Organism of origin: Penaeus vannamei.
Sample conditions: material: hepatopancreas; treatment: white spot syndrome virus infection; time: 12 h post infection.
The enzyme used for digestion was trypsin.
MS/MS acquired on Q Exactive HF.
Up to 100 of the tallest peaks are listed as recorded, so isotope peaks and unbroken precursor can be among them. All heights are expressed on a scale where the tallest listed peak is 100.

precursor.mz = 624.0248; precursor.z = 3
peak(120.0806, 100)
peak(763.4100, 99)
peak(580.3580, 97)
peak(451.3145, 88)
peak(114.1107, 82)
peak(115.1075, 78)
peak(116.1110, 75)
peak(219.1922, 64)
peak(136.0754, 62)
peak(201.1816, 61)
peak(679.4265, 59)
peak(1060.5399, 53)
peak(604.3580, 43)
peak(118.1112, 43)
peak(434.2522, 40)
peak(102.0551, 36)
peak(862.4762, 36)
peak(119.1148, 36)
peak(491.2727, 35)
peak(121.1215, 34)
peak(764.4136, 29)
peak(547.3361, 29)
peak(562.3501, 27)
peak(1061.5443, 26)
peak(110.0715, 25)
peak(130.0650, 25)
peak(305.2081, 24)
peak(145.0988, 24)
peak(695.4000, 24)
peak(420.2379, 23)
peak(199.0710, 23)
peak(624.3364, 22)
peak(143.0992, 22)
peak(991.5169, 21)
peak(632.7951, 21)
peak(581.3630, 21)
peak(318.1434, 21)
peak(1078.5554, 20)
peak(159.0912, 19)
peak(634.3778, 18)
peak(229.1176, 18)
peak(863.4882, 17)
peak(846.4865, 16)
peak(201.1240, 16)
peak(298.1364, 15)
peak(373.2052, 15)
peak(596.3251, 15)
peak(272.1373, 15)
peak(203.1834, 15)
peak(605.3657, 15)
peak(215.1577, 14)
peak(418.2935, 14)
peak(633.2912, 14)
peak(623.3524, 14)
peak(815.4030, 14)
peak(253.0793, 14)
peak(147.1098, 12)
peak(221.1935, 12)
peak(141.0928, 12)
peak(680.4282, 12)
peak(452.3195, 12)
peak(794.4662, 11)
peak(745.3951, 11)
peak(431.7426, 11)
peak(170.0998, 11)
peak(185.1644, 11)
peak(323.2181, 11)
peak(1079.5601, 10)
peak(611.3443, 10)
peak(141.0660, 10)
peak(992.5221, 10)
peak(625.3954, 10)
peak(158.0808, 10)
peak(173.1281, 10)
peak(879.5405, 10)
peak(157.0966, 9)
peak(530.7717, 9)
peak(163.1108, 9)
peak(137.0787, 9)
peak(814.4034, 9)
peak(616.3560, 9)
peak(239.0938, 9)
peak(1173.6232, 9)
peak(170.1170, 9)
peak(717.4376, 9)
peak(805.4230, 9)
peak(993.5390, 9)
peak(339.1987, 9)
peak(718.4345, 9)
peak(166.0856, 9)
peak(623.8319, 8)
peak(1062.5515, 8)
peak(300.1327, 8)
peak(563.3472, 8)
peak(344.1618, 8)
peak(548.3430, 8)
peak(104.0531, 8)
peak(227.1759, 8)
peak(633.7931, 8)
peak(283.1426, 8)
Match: [+304.2054]-EISEVESLVEK[+304.2054]
Probability correct: 0.99
Modified residues: an iTRAQ 8-plex tag on the N-terminus and an iTRAQ 8-plex tag on K11
Theoretical neutral mass: 1869.0556 Da
Share of listed intensity explained: 49%
Bonds covered: 9 of 10
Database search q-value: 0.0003
Taxon: Penaeus vannamei
Order not shown by the fragments: S3-E4
Ion assignments:
ion	m/z
imm E	102.0551
tag reporter	114.1107
tag reporter	115.1075
tag reporter	116.1110
tag reporter	118.1112
tag reporter	119.1148
tag reporter	121.1215
whole tag	305.2081
b1	434.2522
y1	451.3145
y1 iso1	452.3195
b2	547.3361
b2 iso1	548.3430
y2-18	562.3501
y2	580.3580
y2 iso1	581.3630
b3-18	616.3560
y3	679.4265
y3 iso1	680.4282
b4-18	745.3951
b4	763.4100
b4 iso1	764.4136
b5	862.4762
y5	879.5405
b6	991.5169
b6 iso1	992.5221
b7-18	1060.5399
b7-18 iso1	1061.5443
b7-18 iso2	1062.5515
b7	1078.5554
b7 iso1	1079.5601
b8-18	1173.6232